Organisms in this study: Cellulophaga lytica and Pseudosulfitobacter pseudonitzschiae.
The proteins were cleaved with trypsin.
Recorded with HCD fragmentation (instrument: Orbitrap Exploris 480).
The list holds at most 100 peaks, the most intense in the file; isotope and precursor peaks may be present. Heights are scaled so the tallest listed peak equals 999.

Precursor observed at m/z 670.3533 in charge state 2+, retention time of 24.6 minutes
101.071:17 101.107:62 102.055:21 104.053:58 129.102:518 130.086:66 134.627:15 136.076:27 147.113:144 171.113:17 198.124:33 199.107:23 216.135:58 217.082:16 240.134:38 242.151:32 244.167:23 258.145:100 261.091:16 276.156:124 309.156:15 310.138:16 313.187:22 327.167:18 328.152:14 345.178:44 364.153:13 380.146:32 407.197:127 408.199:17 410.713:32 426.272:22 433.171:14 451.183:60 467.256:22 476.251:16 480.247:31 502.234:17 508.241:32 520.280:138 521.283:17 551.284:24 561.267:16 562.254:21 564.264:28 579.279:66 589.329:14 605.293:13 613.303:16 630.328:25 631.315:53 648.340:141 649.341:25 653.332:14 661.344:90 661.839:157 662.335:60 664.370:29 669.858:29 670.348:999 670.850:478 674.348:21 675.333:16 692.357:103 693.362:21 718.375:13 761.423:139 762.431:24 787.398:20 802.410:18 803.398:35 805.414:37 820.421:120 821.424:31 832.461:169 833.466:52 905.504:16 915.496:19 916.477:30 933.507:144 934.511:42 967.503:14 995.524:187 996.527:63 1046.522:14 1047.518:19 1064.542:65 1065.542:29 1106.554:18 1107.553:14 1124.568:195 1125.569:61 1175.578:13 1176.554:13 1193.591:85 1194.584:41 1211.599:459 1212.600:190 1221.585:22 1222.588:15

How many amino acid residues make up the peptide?
11 amino acid residues.

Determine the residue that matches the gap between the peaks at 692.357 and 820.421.
The residue mass of glutamine (Q) is 128.059, which matches the gap of 128.064.

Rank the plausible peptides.
KSEYAIQLMEK
Probability: 0.99

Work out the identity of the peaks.
* 147.113 = y1
* 276.156 = y2
* 407.197 = y3
* 520.280 = y4
* 648.340 = y5
* 761.423 = y6
* 832.461 = y7
* 995.524 = y8
* 1124.568 = y9
* 1211.599 = y10
* 216.135 = b2
* 345.178 = b3
* 508.241 = b4
* 579.279 = b5
* 692.357 = b6
* 820.421 = b7
* 410.713 = b7++
* 933.507 = b8
* 467.256 = b8++
* 1064.542 = b9
* 1193.591 = b10
* 129.102 = y1-H2O
* 130.086 = y1-NH3
* 258.145 = y2-H2O
* 630.328 = y5-H2O
* 631.315 = y5-NH3
* 1106.554 = y9-H2O
* 198.124 = b2-H2O
* 199.107 = b2-NH3
* 327.167 = b3-H2O
* 328.152 = b3-NH3
* 561.267 = b5-H2O
* 562.254 = b5-NH3
* 674.348 = b6-H2O
* 675.333 = b6-NH3
* 802.410 = b7-H2O
* 803.398 = b7-NH3
* 915.496 = b8-H2O
* 916.477 = b8-NH3
* 1047.518 = b9-NH3
* 1175.578 = b10-H2O
* 1176.554 = b10-NH3
* 101.107 = a1
* 480.247 = a4
* 551.284 = a5
* 664.370 = a6
* 905.504 = a8
* 661.344 = p-H2O++
* 661.839 = p-NH3++
* 670.348 = p++
* 217.082 = internal SE
* 242.151 = internal IQ
* 261.091 = internal ME
* 313.187 = internal AIQ
* 364.153 = internal EYA
* 380.146 = internal SEY
* 426.272 = internal AIQL
* 451.183 = internal SEYA
* 476.251 = internal YAIQ
* 502.234 = internal QLME
* 101.071 = imm. Q
* 102.055 = imm. E
* 104.053 = imm. M
* 136.076 = imm. Y
* 408.199 = y3 iso1
* 521.283 = y4 iso1
* 649.341 = y5 iso1
* 662.335 = p-NH3++ iso1
* 670.850 = p++ iso1
* 693.362 = b6 iso1
* 762.431 = y6 iso1
* 821.424 = b7 iso1
* 833.466 = y7 iso1
* 934.511 = b8 iso1
* 996.527 = y8 iso1
* 1065.542 = b9 iso1
* 1107.553 = y9-H2O iso1
* 1125.569 = y9 iso1
* 1212.600 = y10 iso1

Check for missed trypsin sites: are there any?
1; cleavage was missed after K1.